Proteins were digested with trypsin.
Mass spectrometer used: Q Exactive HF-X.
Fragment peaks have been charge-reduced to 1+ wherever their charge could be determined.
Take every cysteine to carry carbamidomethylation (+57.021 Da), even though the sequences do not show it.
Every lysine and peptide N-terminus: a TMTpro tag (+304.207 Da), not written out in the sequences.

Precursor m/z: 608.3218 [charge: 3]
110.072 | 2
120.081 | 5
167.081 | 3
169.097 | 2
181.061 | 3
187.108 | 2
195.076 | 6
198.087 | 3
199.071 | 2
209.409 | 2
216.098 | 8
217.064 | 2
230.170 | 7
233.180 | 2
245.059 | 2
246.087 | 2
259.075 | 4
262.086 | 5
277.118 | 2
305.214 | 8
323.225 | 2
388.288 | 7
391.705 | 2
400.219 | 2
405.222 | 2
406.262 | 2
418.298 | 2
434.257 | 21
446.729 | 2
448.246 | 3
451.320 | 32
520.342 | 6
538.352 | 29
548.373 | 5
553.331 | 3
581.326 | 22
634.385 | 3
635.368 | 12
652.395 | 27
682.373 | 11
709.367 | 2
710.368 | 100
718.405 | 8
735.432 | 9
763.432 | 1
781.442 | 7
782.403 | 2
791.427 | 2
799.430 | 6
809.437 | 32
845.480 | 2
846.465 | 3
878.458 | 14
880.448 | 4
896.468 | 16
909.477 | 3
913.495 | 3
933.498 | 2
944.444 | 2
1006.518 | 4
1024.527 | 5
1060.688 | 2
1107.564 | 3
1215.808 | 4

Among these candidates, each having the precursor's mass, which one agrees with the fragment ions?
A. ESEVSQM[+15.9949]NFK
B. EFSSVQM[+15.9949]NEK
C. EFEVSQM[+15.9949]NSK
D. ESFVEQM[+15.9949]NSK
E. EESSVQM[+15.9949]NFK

(C)
Totals of matched b and y ions: 2 for A, 3 for B, 11 for C, 8 for D and 2 for E.

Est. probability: 99%
Identified fragments:
451.32 y1
538.35 y2
652.40 y3
799.43 y4
400.22 y4^2+
434.26 b1
581.33 b2
710.37 b3
809.44 b4
896.47 b5
1024.53 b6
520.34 y2-H2O
634.39 y3-H2O
635.37 y3-NH3
735.43 y4-CH4SO
782.40 y4-NH3
391.71 y4-NH3^2+
909.48 y5-H2O
791.43 b4-H2O
878.46 b5-H2O
1006.52 b6-H2O
1107.56 b7-CH4SO
406.26 a1
553.33 a2
682.37 a3
781.44 a4
169.10 VS-H2O internal
187.11 VS internal
198.09 SQ-H2O internal
216.10 SQ internal
262.09 M[+15.9949]N internal
277.12 FE internal
120.08 immonium F
305.21 tag ion